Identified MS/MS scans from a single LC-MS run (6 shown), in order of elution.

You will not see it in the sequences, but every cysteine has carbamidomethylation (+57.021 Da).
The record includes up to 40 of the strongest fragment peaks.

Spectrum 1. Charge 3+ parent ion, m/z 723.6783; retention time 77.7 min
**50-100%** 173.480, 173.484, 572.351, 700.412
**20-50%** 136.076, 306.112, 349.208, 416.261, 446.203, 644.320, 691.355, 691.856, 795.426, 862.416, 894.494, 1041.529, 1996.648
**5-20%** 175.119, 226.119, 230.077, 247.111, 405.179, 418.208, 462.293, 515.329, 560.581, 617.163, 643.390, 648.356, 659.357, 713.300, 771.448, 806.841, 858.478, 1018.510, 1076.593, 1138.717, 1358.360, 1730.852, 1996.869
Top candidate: GGYPAPQGPYYCSAGAGVAIGR [good]
Interpreted peaks:
  572.351 y6
  700.412 y8
  136.076 imm(Y)
  862.416 y17^2
  416.261 y4
  446.203 b5
  418.208 a5
  858.478 y10
  1018.510 y11
  643.390 y7
  515.329 y5
  771.448 y9
  175.119 y1

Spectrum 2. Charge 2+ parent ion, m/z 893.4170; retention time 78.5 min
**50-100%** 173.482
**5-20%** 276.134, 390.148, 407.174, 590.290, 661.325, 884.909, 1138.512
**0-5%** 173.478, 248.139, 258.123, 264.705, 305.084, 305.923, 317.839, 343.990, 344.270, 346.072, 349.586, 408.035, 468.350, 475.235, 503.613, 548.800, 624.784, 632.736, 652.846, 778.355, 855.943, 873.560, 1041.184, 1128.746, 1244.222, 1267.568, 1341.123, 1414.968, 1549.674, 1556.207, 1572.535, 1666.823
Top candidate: QFMIQGGDFTAGNGTGGK [good]
Interpreted peaks:
  276.134 b2
  407.174 b3
  1138.512 y13
  661.325 y8
  390.148 b3-NH3
  590.290 y7
  248.139 a2
  624.784 y14-H2O^2
  258.123 b2-H2O

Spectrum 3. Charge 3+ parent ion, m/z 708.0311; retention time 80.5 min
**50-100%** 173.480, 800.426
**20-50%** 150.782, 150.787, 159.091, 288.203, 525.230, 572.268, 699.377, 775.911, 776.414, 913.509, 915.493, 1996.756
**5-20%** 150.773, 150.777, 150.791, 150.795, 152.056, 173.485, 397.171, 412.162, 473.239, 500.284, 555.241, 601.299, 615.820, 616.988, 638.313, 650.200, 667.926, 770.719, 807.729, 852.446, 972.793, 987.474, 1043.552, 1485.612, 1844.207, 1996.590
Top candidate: TNNELPPSDQIITAQPDIR [good]
Interpreted peaks:
  800.426 y7
  913.509 y8
  776.414 y14^2 isotope
  288.203 y2
  572.268 b5
  699.377 y6
  525.230 internal-PPSDQ
  775.911 y14^2
  638.313 internal-PPSDQI
  500.284 y4
  397.171 internal-PPSD
  555.241 b5-NH3

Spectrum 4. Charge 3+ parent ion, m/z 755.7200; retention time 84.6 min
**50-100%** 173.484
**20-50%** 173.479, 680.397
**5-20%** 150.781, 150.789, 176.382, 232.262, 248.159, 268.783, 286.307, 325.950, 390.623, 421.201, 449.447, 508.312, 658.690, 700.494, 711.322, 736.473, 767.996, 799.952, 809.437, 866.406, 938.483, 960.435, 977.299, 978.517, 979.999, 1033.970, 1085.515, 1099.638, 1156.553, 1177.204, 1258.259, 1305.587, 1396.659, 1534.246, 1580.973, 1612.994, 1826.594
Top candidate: NKPIAVIGGGDSAM(ox)EEATFLTK [good]
Interpreted peaks:
  680.397 y6
  938.483 y8
  809.437 y7
  1085.515 y9
  736.473 b7
  1156.553 y10
  508.312 y4
  248.159 y2

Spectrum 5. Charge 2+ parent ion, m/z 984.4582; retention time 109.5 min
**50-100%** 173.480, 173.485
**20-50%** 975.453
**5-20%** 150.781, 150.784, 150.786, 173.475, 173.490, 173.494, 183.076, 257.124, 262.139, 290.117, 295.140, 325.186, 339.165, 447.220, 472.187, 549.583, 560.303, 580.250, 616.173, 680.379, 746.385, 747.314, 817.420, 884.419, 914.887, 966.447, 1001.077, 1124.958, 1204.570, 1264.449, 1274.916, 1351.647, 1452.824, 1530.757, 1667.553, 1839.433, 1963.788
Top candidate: QAGMTQFGSGWAWLNADK [good]
Interpreted peaks:
  975.453 prec-H2O^2
  447.220 y4
  1204.570 y11
  1351.647 y12
  257.124 b3
  560.303 y5
  472.187 b5-NH3
  290.117 internal-GMT
  747.314 b7-NH3
  817.420 y7
  746.385 y6
  262.139 y2
  183.076 b2-NH3

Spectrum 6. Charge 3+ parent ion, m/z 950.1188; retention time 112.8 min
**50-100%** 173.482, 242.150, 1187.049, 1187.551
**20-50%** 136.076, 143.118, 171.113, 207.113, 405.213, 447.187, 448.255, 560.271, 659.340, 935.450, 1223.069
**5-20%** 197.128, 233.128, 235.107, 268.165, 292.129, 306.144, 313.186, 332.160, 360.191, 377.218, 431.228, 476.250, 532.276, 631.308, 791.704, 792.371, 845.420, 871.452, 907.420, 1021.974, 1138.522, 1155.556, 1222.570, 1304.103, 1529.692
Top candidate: GLAYAPYADLVWFETSEPSM(ox)EEAKK [good]
Interpreted peaks:
  1187.551 y20^2 isotope
  1187.049 y20^2
  242.150 b3
  143.118 a2
  1223.069 y21^2 isotope
  447.187 internal-PYAD
  448.255 a5
  659.340 internal-PYADLV
  560.271 internal-PYADL
  136.076 imm(Y)
  171.113 b2
  405.213 b4
  935.450 y8
  476.250 b5
  377.218 a4
  1222.570 y21^2
  871.452 y8-CH4SO
  1304.103 y22^2
  332.160 internal-YAP
  907.420 y15^2
  306.144 internal-AYA
  1138.522 y19^2

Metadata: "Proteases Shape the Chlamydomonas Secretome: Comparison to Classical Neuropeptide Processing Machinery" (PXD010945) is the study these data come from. Biological source: Chlamydomonas reinhardtii. Recorded for this sample: material: soluble secretome of mating gametes; extract: SDS-PAGE gel slice, tryptic digest. Peptides were produced with trypsin as the protease. The instrument was Orbitrap Fusion, and the fragmentation method was HCD.